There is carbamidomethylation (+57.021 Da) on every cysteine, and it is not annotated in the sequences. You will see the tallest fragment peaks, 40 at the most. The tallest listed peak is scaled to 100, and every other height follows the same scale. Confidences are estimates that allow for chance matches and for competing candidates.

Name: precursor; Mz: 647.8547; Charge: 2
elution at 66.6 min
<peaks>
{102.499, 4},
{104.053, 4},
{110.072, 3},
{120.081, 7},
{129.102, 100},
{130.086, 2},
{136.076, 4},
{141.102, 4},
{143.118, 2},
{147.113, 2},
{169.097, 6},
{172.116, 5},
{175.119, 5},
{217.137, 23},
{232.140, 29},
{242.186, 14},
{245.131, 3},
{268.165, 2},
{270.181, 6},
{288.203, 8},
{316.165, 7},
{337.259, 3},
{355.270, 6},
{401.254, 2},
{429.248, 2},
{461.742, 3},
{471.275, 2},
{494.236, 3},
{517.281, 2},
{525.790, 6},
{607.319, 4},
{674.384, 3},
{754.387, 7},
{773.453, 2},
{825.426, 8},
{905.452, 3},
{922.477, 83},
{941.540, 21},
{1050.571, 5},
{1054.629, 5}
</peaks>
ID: MLKPAFIFDGR - very high
Chemical formula: C61H95N15O14S
Theoretical neutral mass: 1293.6904 Da
Precursor mass error: +3.5 ppm
Share of listed intensity explained: 52%
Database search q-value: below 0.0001
Precursor neutral mass: 1293.695 Da
Residues whose order the peaks leave open: M1-L2, F8-D9
Labelled peaks: 104.05 imm M | 120.08 imm F | 141.10 int. PA-CO | 169.10 int. PA | 175.12 y1 | 217.14 a2 | 232.14 y2 | 245.13 b2 | 316.17 int. PAF | 429.25 int. PAFI | 461.74 y8²⁺ | 494.24 y4 | 517.28 y9-NH3²⁺ | 525.79 y9²⁺ | 607.32 y5 | 754.39 y6 | 825.43 y7 | 905.45 y8-NH3 | 922.48 y8 | 1050.57 y9
Apparently also in the isolation window: LKLPAVVTADLR/2 at m/z 648.41, with 242.19 b2 | 288.20 y2 | 355.27 b3 | 674.38 y6 | 773.45 y7 | 941.54 y9 | 1054.63 y10

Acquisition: The sample is from Homo sapiens. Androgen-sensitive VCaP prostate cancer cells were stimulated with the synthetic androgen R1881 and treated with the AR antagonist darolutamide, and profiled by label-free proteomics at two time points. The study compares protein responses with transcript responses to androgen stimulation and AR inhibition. Sample conditions: strain: VCaP; material: prostate cancer cell line. Digested with trypsin. MS2 spectra: HCD, acquired on Q Exactive Plus.